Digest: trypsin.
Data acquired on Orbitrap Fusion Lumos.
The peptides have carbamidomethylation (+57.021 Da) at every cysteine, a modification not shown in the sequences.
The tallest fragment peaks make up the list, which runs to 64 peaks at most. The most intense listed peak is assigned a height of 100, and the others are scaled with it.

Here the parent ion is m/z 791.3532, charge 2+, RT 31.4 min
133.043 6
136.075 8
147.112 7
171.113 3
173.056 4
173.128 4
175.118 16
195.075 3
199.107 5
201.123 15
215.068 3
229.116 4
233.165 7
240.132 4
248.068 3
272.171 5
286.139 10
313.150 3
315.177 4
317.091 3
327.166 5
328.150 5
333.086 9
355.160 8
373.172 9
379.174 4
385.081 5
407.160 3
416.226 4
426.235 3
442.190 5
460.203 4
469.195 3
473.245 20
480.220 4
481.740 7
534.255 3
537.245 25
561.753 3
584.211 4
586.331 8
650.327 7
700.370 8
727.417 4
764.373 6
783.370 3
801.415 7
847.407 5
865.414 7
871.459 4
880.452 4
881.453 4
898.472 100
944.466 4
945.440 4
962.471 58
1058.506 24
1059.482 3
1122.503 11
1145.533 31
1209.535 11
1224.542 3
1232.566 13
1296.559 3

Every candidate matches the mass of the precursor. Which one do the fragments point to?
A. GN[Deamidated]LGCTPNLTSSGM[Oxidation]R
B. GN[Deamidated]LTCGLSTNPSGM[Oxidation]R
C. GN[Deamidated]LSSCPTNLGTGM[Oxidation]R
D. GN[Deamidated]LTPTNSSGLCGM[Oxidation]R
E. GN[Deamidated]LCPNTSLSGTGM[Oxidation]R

GN[Deamidated]LSSCPTNLGTGM[Oxidation]R (C).

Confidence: 0.98
Identified fragments:
133.043 imm(C(cam))
173.056 b2
175.118 y1
286.139 b3
313.150 int. PTN
315.177 y3-CH4SO
355.160 b4-H2O
373.172 b4
379.174 y3
416.226 y4-CH4SO
426.235 int. PTNL
442.190 b5-H2O
460.203 b5
473.245 y5-CH4SO
480.220 y4
481.740 y9^2
537.245 y5
561.753 y10^2
586.331 y6-CH4SO
650.327 y6
700.370 y7-CH4SO
764.373 y7
801.415 y8-CH4SO
847.407 y8-H2O
865.414 y8
898.472 y9-CH4SO
944.466 y9-H2O
945.440 y9-NH3
962.471 y9
1058.506 y10-CH4SO
1122.503 y10
1145.533 y11-CH4SO
1209.535 y11
1232.566 y12-CH4SO
1296.559 y12